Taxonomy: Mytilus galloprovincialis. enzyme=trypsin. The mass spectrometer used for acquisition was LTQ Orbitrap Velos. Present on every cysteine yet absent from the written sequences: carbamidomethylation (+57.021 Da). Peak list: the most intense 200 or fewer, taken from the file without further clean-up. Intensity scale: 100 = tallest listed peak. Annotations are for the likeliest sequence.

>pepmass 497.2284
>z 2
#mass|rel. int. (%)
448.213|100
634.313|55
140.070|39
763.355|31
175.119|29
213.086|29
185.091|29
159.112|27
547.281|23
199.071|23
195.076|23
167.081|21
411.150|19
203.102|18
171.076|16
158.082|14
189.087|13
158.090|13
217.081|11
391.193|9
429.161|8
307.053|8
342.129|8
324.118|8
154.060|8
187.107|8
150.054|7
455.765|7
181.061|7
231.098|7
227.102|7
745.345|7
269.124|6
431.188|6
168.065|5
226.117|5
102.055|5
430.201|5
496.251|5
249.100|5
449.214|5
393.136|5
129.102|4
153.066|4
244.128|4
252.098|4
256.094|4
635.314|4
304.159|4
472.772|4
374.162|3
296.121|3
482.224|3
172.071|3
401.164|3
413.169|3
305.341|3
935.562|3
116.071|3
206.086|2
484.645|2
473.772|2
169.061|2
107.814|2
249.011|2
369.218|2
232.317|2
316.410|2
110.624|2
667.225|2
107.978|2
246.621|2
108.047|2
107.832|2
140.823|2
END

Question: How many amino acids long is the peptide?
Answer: 9 amino acid residues.

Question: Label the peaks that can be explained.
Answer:
- 102.055: a1
- 158.090: y1-NH3
- 159.112: int. SV-CO
- 175.119: y1
- 187.107: int. SV
- 189.087: int. ES-CO
- 199.071: int. ES-H2O
- 203.102: a2
- 213.086: b2-H2O
- 217.081: int. ES
- 226.117: int. SVG-H2O
- 231.098: b2
- 244.128: int. SVG
- 304.159: y2
- 342.129: b3-H2O
- 374.162: y3-NH3
- 391.193: y3
- 429.161: b4-H2O
- 430.201: y4-H2O
- 431.188: y4-NH3
- 448.213: y4
- 449.214: y4 iso1
- 547.281: y5
- 634.313: y6
- 635.314: y6 iso1
- 745.345: y7-H2O
- 763.355: y7

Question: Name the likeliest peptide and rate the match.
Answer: ETESVGSER
Confidence: 99%

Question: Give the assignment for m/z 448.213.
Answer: m/z 448.213 corresponds to y4, i.e. the last 4 residues (GSER), charge 1+.

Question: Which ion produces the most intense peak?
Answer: What appears at m/z 448.213 is y4, namely the last 4 residues (GSER), charge 1+.

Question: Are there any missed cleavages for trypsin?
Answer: None were missed.

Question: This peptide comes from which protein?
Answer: Spectrin beta chain (MGAL_10B079156, A0A8B6DFL6), residues 1753 to 1761.